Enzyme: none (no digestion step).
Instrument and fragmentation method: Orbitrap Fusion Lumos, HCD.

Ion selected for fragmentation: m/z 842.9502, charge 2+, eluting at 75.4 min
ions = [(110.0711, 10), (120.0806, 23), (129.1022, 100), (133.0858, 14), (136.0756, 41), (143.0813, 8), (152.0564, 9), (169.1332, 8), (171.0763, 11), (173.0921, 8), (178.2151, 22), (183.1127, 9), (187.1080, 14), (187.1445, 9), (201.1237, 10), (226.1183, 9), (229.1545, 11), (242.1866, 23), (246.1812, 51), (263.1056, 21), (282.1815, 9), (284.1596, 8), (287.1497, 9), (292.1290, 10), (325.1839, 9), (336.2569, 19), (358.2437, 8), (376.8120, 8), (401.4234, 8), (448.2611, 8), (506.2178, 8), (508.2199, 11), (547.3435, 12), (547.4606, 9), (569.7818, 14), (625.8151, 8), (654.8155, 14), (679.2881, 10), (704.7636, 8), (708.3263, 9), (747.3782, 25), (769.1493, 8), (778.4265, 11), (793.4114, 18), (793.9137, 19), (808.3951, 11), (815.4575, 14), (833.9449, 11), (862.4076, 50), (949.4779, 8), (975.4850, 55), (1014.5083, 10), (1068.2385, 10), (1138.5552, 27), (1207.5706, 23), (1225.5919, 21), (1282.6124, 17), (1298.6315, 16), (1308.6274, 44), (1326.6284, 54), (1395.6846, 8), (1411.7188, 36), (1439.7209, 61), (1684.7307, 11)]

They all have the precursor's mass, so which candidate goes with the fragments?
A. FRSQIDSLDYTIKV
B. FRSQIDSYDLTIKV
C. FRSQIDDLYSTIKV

Answer: C
A count of matched b and y ions gives 5 for A, 5 for B and 10 for C.

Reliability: 99%
Assignments: y2 246.1812, y5 547.3435, b6 747.3782, b7 862.4076, b8 975.4850, b9 1138.5552, b9++ 569.7818, b10 1225.5919, b11 1326.6284, b12 1439.7209, y2-NH3 229.1545, b2-NH3 287.1497, b10-H2O 1207.5706, b11-H2O 1308.6274, b11-H2O++ 654.8155, a11 1298.6315, a12 1411.7188, prec-H2O++ 833.9449, int IK 242.1866, imm F 120.0806, imm Y 136.0756